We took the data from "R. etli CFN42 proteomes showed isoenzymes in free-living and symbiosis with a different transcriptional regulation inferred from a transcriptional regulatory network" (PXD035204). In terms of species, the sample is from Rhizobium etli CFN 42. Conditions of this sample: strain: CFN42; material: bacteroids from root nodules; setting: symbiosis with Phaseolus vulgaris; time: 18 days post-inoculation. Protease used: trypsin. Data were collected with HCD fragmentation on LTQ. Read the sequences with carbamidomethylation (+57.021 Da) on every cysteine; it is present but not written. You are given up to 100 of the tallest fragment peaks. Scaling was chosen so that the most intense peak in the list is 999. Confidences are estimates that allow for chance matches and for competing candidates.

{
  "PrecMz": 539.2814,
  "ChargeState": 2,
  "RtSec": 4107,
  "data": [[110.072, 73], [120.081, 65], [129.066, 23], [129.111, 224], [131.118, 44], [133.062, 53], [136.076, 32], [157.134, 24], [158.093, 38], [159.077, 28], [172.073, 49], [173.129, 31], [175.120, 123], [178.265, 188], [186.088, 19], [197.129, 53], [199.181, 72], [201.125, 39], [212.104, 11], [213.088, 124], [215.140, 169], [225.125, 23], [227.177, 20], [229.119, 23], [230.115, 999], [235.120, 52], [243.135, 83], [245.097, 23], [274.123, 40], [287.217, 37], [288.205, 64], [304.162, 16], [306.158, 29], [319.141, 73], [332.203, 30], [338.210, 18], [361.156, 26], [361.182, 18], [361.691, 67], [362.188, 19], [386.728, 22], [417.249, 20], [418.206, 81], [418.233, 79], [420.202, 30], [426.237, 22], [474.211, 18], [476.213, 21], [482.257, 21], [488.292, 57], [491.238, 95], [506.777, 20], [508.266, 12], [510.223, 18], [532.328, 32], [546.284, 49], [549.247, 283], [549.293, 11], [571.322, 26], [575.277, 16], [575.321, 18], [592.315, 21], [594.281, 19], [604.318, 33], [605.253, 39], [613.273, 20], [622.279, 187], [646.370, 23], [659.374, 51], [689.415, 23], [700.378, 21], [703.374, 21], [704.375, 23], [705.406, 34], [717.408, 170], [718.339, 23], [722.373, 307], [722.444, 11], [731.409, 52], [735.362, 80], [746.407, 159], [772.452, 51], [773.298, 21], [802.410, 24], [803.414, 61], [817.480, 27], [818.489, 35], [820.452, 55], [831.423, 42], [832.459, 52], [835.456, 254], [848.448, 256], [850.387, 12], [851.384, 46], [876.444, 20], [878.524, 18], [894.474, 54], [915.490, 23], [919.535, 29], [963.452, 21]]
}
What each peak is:
* 133.06 = y1
* 230.12 = y2
* 361.16 = y3
* 851.38 = y8
* 227.18 = b2
* 532.33 = b5
* 646.37 = b6
* 717.41 = b7
* 848.45 = b8
* 212.10 = y2-H2O
* 213.09 = y2-NH3
* 700.38 = b7-NH3
* 831.42 = b8-NH3
* 199.18 = a2
* 689.42 = a7
* 820.45 = a8
* 306.16 = internal PHA
* 420.20 = internal PHAN
* 491.24 = internal PHANA
* 622.28 = internal PHANAM
* 110.07 = imm H
Matches:
1. LLPHANAMPN [99%]
Modified residues: none | Explained intensity: 37% | Bond coverage: 6 of 9 | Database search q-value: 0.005 | Source protein: Sugar ABC transporter, substrate-binding protein (RHE_PB00139, Q2K264) | Position in protein: 392-401 | Organism: Rhizobium etli | Specificity: one end was not made by the enzyme | Residues whose order the peaks leave open: P3-A5